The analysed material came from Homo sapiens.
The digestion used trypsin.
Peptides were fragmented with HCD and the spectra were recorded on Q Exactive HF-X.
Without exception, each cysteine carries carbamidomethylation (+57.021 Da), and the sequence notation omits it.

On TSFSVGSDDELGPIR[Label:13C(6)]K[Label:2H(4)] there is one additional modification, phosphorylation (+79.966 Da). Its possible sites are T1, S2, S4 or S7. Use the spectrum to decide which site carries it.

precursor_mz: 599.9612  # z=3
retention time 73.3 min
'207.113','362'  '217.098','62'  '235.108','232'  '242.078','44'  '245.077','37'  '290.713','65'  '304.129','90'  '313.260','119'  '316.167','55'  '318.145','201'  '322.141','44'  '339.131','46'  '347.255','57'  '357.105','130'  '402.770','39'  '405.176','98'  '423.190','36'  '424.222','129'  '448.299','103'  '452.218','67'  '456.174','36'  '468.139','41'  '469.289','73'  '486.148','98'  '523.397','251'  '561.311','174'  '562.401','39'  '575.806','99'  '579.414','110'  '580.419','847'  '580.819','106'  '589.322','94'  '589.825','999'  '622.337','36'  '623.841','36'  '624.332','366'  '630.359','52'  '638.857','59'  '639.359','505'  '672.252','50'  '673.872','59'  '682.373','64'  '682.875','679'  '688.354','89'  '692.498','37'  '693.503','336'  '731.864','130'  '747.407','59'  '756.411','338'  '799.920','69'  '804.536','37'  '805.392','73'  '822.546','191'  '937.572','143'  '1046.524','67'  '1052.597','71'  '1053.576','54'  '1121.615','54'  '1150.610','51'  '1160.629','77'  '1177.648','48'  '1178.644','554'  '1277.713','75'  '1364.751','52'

There is a fit between b4 at 423.190 and y12 2+ at 688.354 and S7, and none between b4 at 423.190 and y12 2+ at 688.354 and S4. Placement on S7 fits y12 2+ at 688.354, y13 2+ at 731.864 and y14 2+ at 805.392; placement on S2 does not. The signal assigned to y12 2+ at 688.354, y13 2+ at 731.864 and y14 2+ at 805.392 is compatible with S7 and not with T1. S7 bears the modification, and the peptide is TSFSVGS[Phospho]DDELGPIR[Label:13C(6)]K[Label:2H(4)].

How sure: 99%
Marked peaks: 207.113 -> int SF-CO, 217.098 -> int SF-H2O, 235.108 -> int SF, 245.077 -> int DE, 290.713 -> y5 2+, 304.129 -> int SFS-H2O, 313.260 -> y2, 318.145 -> b3-H2O, 322.141 -> int SFS, 347.255 -> y6 2+, 402.770 -> y7-H2O 2+, 405.176 -> b4-H2O, 423.190 -> b4, 469.289 -> y8 2+, 523.397 -> y4, 561.311 -> y10-H3PO4 2+, 580.419 -> y5, 589.825 -> y11-H3PO4 2+, 639.359 -> y12-H3PO4 2+, 682.875 -> y13-H3PO4 2+, 688.354 -> y12 2+, 693.503 -> y6, 731.864 -> y13 2+, 756.411 -> y14-H3PO4 2+, 799.920 -> y15-H3PO4 2+, 804.536 -> y7-H2O, 805.392 -> y14 2+, 822.546 -> y7, 937.572 -> y8, 1052.597 -> y9, 1121.615 -> y10-H3PO4, 1178.644 -> y11-H3PO4, 1277.713 -> y12-H3PO4, 1364.751 -> y13-H3PO4